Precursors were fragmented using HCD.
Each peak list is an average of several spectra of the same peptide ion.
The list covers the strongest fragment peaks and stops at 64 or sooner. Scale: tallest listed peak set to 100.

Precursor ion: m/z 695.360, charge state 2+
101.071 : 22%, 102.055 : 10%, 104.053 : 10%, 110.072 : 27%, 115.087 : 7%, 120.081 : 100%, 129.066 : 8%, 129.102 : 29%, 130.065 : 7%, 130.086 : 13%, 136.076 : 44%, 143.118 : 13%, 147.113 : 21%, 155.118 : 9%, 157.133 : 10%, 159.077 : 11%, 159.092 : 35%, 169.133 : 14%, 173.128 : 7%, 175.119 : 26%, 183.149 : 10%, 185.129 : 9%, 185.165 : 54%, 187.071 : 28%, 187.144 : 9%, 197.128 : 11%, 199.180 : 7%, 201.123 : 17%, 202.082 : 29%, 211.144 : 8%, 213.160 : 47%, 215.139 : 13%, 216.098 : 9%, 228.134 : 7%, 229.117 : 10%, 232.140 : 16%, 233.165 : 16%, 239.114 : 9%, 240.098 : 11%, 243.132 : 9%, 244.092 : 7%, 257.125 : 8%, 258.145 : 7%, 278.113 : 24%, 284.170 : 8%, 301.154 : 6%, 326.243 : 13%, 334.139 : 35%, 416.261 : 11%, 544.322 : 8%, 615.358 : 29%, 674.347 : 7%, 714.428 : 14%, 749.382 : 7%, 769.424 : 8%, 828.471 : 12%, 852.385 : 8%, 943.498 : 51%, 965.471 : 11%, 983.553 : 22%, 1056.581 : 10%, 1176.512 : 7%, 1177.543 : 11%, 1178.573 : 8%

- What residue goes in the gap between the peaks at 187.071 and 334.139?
  The observed gap, 147.068, agrees with the residue mass of phenylalanine (F), 147.068.

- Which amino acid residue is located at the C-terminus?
  R, that is, arginine.

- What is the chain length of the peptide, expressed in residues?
  The peptide is 13 residues long.

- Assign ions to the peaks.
  175.12: y1, 232.14: y2, 416.26: y4, 544.32: y5, 615.36: y6, 714.43: y7, 828.47: y8, 943.50: y9, 1056.58: y10, 187.07: b2, 334.14: b3, 159.08: a2, 101.07: Q immonium, 102.06: E immonium, 120.08: F immonium

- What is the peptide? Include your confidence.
  GEFLN[Deamidated]NVAQALGR
How sure: 95%
Other candidates: GEFLNN[Deamidated]VAQALGR [5%]